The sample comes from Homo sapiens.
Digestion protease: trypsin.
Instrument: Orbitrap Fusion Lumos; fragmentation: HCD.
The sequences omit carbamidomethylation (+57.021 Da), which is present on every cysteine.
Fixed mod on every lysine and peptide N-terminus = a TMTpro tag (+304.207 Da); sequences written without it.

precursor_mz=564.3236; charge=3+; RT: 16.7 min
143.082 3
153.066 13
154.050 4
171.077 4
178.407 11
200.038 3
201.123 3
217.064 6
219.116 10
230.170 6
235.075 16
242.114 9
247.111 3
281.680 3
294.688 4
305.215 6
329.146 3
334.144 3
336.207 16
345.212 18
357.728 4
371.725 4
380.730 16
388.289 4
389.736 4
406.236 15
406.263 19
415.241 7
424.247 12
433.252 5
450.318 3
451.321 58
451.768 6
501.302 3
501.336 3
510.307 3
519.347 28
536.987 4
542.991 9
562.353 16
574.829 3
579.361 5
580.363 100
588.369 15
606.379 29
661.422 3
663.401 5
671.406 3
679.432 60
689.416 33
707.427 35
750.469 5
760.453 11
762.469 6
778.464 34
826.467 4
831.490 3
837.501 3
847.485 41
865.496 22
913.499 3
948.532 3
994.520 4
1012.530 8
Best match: TISTASM[Oxidation]VEK
Certainty: 99%
Modified residues: oxidation on M7
Monoisotopic mass: 1689.9468 Da
Mass error: +1.3 ppm
Explained intensity: 75%
Source protein: Heat shock protein 105 kDa (HSPH1, Q92598)
Protein's organism: Homo sapiens
Measured neutral mass: 1689.949 Da
Order not shown by the fragments: none
Assigned peaks: y1 +K = 451.321; y2 +E = 580.363; y3 +V = 679.432; y4 +M[Oxidation] = 826.467; y5 +S = 913.499; b1 +T = 406.263; b2 +I = 519.347; b3 +S = 606.379; b4 +T = 707.427; b5 +A = 778.464; b6 +S = 865.496; b7 +M[Oxidation] = 1012.530; y2-H2O = 562.353; y2-H2O++ = 281.680; y3-H2O = 661.422; y4-CH4SO = 762.469; b2-H2O = 501.336; b3-H2O = 588.369; b4-H2O = 689.416; b5-H2O = 760.453; b6-H2O = 847.485; b7-CH4SO = 948.532; b7-H2O = 994.520; a5 = 750.469; a6 = 837.501; precursor-CH4SO+++ = 542.991; internal-IS = 201.123; internal-SM[Oxidation]-H2O = 217.064; internal-M[Oxidation]V-CO = 219.116; internal-SM[Oxidation] = 235.075; internal-M[Oxidation]V = 247.111; internal-SM[Oxidation]V = 334.144; cleaved tag = 305.215